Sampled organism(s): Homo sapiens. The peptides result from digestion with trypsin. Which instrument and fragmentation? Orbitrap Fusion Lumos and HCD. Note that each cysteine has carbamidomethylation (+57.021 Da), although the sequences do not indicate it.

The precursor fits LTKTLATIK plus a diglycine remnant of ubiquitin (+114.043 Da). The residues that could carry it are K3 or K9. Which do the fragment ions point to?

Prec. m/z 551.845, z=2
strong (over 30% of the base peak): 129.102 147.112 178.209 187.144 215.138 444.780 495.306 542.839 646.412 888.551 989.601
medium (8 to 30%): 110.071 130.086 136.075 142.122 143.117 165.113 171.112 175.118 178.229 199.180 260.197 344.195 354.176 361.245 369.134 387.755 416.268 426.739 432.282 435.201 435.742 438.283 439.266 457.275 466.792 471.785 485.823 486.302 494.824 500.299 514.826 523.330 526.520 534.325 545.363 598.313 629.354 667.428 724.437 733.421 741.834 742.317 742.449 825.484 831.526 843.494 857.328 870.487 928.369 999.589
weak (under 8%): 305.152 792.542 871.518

There is a fit between y1 at 147.112, y4 at 432.282 and y6 at 646.412 and K3, and none between y1 at 147.112, y4 at 432.282 and y6 at 646.412 and K9. The modification resides on K3; written in full, LTK(+114.04)TLATIK.

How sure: very strong
Identified fragments: 888.55 y7, 646.41 y6, 495.31 y8^2+, 187.14 a2, 989.60 y8, 542.84 parent-H2O^2+, 147.11 y1, 215.14 b2, 129.10 y1-H2O, 444.78 y7^2+, 439.27 b3-H2O, 432.28 y4, 545.36 y5, 260.20 y2, 130.09 y1-NH3, 825.48 b7-H2O, 361.25 y3, 843.49 b7, 457.28 b3, 344.20 int. TK(+114.04), 486.30 y8-H2O^2+, 742.45 b6, 724.44 b6-H2O, 871.52 y7-NH3